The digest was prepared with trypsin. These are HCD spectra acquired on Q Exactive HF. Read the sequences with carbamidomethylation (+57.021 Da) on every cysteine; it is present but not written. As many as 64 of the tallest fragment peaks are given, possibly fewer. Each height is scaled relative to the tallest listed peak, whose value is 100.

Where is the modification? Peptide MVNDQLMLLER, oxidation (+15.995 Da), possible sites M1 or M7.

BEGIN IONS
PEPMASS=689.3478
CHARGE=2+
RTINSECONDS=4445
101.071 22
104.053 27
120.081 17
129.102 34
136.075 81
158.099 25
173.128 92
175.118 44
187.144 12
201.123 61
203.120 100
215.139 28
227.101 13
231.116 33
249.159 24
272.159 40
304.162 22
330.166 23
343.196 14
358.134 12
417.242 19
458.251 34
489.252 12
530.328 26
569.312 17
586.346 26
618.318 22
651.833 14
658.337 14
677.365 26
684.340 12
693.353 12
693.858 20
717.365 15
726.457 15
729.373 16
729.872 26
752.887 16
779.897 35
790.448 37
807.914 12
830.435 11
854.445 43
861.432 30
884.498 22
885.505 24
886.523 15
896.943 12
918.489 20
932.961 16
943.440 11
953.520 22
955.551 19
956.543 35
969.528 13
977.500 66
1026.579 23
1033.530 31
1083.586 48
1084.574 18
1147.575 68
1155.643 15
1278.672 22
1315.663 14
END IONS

It is M7, and not M1, that fits b2 at 231.116, y6 at 790.448 and y9 at 1147.575. site: M7 | peptide: MVNDQLM(+15.99)LLER.

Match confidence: 99%
Ion assignments:
- imm(Q), 101.071
- imm(M), 104.053
- y1, 175.118
- a2, 203.120
- b2, 231.116
- y2, 304.162
- internal-NDQ, 358.134
- y3, 417.242
- y4, 530.328
- y5, 677.365
- y6, 790.448
- b8-H2O, 943.440
- y8-CH4SO, 969.528
- y8, 1033.530
- y9, 1147.575
Probably co-isolated: SLAAYTAACQAAGAAVKPWR (3+), giving b2 201.123, b3 272.159, b4 343.196, y3 458.251, y4 586.346, y9 955.551, y10 1026.579